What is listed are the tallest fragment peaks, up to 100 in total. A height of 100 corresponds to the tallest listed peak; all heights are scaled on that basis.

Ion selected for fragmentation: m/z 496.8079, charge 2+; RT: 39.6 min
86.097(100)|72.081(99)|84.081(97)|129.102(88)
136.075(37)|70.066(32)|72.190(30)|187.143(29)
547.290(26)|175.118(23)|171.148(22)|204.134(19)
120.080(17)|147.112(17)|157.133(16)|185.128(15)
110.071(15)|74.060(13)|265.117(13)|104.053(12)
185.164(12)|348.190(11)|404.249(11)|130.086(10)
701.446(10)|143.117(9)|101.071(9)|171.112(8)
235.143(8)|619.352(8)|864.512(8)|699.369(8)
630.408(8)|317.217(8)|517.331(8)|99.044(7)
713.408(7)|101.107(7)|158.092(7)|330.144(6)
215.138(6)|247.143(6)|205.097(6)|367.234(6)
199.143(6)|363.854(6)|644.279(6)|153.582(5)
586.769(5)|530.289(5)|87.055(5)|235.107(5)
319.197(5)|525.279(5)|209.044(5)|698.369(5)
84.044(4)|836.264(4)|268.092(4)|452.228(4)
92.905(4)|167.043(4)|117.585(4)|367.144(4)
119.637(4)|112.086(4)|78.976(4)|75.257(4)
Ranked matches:
1. KYAILSLGK [0.99]
Modified residues: none | Molecular formula: C47H81N11O12 | Calculated mass: 991.6066 Da | Share of listed intensity explained: 43% | Bonds covered: 8 of 8 | Protein: HEAT repeat domain-containing protein (NITMOv2_1179, A0A0K2G9J4) | Residues: 132-140 | Taxon: Nitrospira moscoviensis | Order not fixed by the main ion series: none
Peak labels:
84.081 imm(K-17)
86.097 imm(L/I)
101.107 a1
129.102 y1-18
130.086 y1-17
136.075 imm(Y)
147.112 y1
204.134 y2
317.217 y3
348.190 YAI internal
404.249 y4
517.331 y5
630.408 y6
701.446 y7
864.512 y8

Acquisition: Taxonomy: Nitrospira moscoviensis. Recorded for this sample: run type: fraction series; strain: M-1; genome: NZ_CP011801.1; material: cells; medium: NOB mineral salts medium with nitrite; setting: membrane bioreactor, steady state; extract: soluble protein fraction, high pH reversed-phase fractionated; fraction: high pH fraction 5. Peptides were produced with trypsin as the protease. The mass spectrometer was Q Exactive.